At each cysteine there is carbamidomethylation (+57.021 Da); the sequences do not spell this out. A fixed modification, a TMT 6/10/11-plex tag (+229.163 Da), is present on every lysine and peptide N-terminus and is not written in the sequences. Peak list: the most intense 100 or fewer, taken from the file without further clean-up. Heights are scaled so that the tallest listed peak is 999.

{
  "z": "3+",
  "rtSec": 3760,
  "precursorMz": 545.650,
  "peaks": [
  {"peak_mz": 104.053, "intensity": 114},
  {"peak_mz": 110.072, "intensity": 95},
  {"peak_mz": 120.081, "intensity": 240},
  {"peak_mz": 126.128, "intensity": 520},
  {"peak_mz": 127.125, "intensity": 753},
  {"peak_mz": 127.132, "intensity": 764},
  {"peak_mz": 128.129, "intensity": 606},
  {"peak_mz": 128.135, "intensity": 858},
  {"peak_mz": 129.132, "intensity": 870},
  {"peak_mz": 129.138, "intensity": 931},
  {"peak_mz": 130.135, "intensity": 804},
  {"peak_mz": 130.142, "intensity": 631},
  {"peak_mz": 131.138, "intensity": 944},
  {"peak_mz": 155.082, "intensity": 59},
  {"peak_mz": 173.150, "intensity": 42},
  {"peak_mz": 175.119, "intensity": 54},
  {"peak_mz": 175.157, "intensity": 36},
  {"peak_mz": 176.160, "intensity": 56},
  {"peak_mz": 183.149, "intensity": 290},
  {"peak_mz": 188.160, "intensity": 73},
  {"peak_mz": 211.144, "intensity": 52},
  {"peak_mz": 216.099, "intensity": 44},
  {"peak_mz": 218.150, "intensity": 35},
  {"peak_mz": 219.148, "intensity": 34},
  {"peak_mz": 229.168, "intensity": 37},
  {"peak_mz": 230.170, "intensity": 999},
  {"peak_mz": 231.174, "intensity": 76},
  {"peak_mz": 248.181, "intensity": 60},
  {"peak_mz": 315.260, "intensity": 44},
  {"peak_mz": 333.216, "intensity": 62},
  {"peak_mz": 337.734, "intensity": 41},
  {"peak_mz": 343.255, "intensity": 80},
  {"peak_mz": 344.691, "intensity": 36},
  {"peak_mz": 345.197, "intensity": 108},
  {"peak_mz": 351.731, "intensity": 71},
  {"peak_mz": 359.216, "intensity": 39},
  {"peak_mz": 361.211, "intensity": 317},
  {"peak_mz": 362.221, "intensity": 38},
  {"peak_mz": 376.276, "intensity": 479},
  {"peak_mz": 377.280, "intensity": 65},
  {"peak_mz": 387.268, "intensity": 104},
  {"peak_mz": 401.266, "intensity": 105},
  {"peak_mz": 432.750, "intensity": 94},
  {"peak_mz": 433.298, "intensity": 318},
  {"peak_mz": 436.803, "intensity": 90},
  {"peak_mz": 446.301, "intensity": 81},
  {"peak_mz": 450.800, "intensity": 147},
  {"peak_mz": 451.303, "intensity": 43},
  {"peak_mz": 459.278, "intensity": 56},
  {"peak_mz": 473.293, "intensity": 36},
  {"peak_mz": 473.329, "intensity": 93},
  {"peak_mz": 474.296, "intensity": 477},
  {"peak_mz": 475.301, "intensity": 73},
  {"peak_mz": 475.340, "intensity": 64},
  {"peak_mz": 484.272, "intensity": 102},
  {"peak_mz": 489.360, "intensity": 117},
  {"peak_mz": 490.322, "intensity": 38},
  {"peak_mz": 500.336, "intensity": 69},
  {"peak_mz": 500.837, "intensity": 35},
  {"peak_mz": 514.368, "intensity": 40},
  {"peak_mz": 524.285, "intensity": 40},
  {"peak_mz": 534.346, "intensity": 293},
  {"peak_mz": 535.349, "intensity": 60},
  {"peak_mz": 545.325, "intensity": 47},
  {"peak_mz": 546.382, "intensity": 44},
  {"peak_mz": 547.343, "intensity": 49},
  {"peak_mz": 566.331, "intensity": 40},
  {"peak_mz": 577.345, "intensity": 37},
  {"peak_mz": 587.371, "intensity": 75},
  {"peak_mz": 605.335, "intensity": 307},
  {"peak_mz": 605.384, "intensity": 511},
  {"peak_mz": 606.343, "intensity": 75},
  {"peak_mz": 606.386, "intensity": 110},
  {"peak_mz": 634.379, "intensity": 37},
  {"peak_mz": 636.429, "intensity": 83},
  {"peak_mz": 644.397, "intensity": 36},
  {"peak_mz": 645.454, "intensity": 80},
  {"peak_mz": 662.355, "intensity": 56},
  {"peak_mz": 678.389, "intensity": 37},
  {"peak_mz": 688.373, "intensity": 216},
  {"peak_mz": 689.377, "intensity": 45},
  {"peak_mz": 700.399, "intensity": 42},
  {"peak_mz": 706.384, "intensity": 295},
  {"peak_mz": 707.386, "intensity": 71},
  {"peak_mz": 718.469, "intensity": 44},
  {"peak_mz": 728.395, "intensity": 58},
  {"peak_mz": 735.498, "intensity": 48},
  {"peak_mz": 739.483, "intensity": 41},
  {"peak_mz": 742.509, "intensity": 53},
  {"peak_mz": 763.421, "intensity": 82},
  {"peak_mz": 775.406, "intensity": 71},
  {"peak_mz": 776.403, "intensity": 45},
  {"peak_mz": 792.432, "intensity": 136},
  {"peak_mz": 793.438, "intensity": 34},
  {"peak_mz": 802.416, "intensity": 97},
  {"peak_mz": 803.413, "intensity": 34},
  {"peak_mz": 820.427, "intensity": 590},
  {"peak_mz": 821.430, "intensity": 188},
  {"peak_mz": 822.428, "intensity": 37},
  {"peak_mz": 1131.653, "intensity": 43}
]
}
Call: MIMTNPIATGK [good, 90%]
Modifications: only the fixed ones
Calculated mass: 1633.9301 Da
Backbone bonds with an ion: 10 of 10
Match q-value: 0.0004
Protein match: LIM and cysteine-rich domains protein 1 (Lmcd1, Q8VEE1)
Taxon: Mus musculus
Order not shown by the fragments: none
Fragment ions:
376.28,y1
433.30,y2
534.35,y3
605.38,y4
718.47,y5
361.21,b1
474.30,b2
605.34,b3
706.38,b4
820.43,b5
587.37,y4-H2O
688.37,b4-H2O
802.42,b5-H2O
333.22,a1
446.30,a2
577.35,a3
678.39,a4
792.43,a5
183.15,internal-PI-CO
211.14,internal-PI
216.10,internal-TN
104.05,immonium M
230.17,cleaved tag
126.13,reporter ion
127.13,reporter ion
127.13,reporter ion
128.13,reporter ion
128.14,reporter ion
129.13,reporter ion
129.14,reporter ion
130.14,reporter ion
130.14,reporter ion
131.14,reporter ion
231.17,cleaved tag iso1
377.28,y1 iso1
475.30,b2 iso1
535.35,y3 iso1
606.34,b3 iso1
606.39,y4 iso1
689.38,b4-H2O iso1
707.39,b4 iso1
793.44,a5 iso1
803.41,b5-H2O iso1
821.43,b5 iso1
822.43,b5 iso2

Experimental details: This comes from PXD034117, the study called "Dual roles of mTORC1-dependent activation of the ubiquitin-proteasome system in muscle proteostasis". Sample: Mus musculus. Recorded for this sample: material: skeletal muscle. Digestion enzyme: trypsin. Mass spectrometer used: Q Exactive HF.